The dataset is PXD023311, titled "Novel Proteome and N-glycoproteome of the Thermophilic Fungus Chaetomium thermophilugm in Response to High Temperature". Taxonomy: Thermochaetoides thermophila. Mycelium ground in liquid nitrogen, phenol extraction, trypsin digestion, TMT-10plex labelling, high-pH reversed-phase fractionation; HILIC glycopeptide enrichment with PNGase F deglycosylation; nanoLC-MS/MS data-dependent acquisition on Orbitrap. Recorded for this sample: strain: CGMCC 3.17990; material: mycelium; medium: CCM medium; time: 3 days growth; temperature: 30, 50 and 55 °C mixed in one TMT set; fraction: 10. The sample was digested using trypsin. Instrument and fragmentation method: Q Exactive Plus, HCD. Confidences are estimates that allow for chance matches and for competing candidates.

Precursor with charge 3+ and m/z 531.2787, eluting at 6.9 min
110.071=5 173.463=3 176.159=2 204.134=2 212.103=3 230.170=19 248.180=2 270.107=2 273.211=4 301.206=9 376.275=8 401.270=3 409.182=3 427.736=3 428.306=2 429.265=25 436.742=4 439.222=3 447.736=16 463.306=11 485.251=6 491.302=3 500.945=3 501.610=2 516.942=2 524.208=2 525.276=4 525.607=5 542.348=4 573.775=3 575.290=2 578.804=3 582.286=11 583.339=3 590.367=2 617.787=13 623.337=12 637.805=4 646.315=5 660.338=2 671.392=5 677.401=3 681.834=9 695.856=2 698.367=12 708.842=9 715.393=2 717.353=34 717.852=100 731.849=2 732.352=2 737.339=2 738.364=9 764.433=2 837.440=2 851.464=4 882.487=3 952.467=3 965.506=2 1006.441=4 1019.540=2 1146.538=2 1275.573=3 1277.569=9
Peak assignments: 429.265 is b2, 230.170 is intact tag, 447.736 is y5^2, 623.337 is y3, 698.367 is b5, 463.306 is y2, 582.286 is y8^2, 301.206 is b1, 738.364 is y4, 376.275 is y1, 485.251 is b7^2, 525.607 is p-NH3^3, 646.315 is y9^2, 273.211 is a1, 637.805 is y9-NH3^2, 525.276 is p-H2O^3, 401.270 is a2, 952.467 is b7-NH3, 573.775 is y8-NH3^2, 583.339 is b4, 427.736 is b6^2, 439.222 is y5-NH3^2, 1146.538 is y8-NH3, 270.107 is int. PGD, 837.440 is b6-NH3
Call: (tmt)-AQPGDRDC(cam)SK(tmt) [very strong, 99%]
Mods: a TMT 6/10/11-plex tag on the N-terminus, carbamidomethylation on C8 and a TMT 6/10/11-plex tag on K10
Molecular formula: C59[13C]8H112N18[15N]2O22S
Monoisotopic mass: 1590.8190 Da
Mass error: -3.0 ppm
Taxon: Chaetomium thermophilum
Observed mass: 1590.814 Da
Residues whose order the peaks leave open: P3-G4